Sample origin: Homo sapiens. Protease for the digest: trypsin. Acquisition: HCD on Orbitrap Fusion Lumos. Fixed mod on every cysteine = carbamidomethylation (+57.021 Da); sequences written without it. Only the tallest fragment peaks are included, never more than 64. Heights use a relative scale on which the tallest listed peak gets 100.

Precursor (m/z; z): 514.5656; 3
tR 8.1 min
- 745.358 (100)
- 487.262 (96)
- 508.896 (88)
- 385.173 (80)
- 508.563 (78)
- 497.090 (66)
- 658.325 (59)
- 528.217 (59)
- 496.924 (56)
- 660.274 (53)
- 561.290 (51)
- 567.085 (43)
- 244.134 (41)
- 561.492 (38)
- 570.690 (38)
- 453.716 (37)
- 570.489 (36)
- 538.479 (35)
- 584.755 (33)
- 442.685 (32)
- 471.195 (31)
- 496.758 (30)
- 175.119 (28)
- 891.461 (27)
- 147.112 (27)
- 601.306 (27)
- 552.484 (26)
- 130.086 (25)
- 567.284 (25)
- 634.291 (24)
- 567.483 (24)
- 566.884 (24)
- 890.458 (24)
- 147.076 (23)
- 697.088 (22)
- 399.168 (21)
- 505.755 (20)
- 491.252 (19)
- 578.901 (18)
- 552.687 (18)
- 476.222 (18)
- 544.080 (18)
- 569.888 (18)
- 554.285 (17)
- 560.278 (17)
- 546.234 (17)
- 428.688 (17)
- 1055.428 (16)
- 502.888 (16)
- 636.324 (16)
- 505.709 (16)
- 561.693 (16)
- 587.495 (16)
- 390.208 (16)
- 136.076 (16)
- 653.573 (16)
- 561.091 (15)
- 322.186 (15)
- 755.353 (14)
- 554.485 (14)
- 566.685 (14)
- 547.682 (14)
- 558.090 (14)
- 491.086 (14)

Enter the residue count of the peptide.
Length: 14 residues.

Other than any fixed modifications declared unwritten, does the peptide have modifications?
No, none.

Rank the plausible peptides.
DRDWSHSGNPGASR - near certain, 99%

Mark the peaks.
{"y(1)": 175.119, "y(5)^2": 244.134, "y(4)": 390.208, "b(6)^2": 399.168, "b(7)^2": 442.685, "b(8)^2": 471.195, "y(10)-H2O^2": 476.222, "y(5)": 487.262, "precursor-H2O^3": 508.563, "precursor-H2O^3+i": 508.896, "b(9)^2": 528.217, "y(6)": 601.306, "y(7)": 658.325, "b(5)": 660.274, "y(8)": 745.358, "b(9)": 1055.428}

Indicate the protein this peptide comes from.
Non-structural maintenance of chromosomes element 3 homolog (NSMCE3, Q96MG7), residues 18 to 31.

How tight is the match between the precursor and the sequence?
The error is -1.1 ppm, given a calculated m/z of 514.5662.

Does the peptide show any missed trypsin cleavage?
Missed after R2; count 1.

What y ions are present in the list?
y1, y4, y5, y6, y7 and y8.